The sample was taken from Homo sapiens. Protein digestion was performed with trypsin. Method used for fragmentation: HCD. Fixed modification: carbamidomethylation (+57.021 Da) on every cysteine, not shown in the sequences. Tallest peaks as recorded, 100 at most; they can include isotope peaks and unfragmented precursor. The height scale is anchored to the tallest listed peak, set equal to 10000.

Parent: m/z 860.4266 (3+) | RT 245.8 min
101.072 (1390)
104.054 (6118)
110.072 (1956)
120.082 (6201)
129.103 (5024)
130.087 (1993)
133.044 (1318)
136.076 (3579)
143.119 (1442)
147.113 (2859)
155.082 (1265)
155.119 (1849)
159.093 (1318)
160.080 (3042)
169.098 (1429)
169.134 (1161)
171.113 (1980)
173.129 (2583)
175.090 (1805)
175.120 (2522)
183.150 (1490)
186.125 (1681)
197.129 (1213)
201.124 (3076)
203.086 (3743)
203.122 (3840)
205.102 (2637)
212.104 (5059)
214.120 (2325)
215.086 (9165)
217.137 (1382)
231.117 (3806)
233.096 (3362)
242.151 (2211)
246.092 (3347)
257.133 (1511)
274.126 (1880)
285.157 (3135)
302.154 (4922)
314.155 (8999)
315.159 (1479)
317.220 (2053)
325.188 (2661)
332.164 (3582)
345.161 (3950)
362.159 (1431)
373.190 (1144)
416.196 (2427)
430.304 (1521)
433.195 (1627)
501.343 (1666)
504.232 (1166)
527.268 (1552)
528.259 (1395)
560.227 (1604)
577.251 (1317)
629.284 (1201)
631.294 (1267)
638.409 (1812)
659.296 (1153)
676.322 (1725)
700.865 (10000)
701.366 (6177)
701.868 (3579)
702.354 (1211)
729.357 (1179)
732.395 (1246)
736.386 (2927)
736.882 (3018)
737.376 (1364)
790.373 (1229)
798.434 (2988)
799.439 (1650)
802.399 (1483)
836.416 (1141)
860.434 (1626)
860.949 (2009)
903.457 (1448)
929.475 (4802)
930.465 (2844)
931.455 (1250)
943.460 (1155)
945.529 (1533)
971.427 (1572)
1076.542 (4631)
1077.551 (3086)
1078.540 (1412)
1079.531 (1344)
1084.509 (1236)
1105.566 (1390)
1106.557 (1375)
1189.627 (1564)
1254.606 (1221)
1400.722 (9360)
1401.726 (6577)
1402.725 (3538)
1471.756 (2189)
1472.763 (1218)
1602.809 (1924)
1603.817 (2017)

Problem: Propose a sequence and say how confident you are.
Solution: MTVMNVAMVMAPNLFMCHALGLK
Certainty: 99%

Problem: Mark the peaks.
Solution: [(700.87, "y12^2"), (1400.72, "y12"), (215.09, "b2-18"), (314.16, "b3-18"), (1401.73, "y12 iso1"), (120.08, "immonium F"), (701.37, "y12^2 iso1"), (104.05, "immonium M"), (212.10, "int(PN)"), (129.10, "y1-18"), (302.15, "int(VAM)"), (929.48, "y8"), (1076.54, "y9"), (345.16, "int(VMN)"), (203.12, "int(VM-28)"), (231.12, "int(VM)"), (203.09, "int(AM)"), (332.16, "b3"), (701.87, "y12^2 iso2"), (1402.73, "y12 iso2"), (233.10, "b2"), (246.09, "int(MN)"), (285.16, "int(NVA)"), (1077.55, "y9 iso1"), (201.12, "int(TV)"), (736.88, "y13^2 iso1"), (798.43, "y7"), (736.39, "y13^2"), (147.11, "y1"), (325.19, "int(PNL)"), (205.10, "a2"), (173.13, "int(TV-28)"), (416.20, "int(MNVA)"), (214.12, "int(NV)"), (242.15, "int(ALG)"), (1471.76, "y13"), (317.22, "y3"), (1603.82, "y14 iso1"), (130.09, "y1-17"), (171.11, "int(VA)"), (110.07, "immonium H"), (1602.81, "y14"), (638.41, "y6"), (175.09, "int(AM-28)"), (676.32, "b6"), (186.13, "int(NV-28)"), (501.34, "y5"), (799.44, "y7 iso1"), (433.20, "int(AMVM)"), (560.23, "b5-17"), (1189.63, "y10"), (430.30, "y4"), (315.16, "b3-18 iso1"), (143.12, "int(VA-28)"), (362.16, "int(MVM)"), (169.10, "int(AP)"), (133.04, "immonium C(cam)"), (577.25, "b5"), (1472.76, "y13 iso1"), (659.30, "b6-17")]

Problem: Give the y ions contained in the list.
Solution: y1, y3, y4, y5, y6, y7, y8, y9, y10, y12, y13 and y14.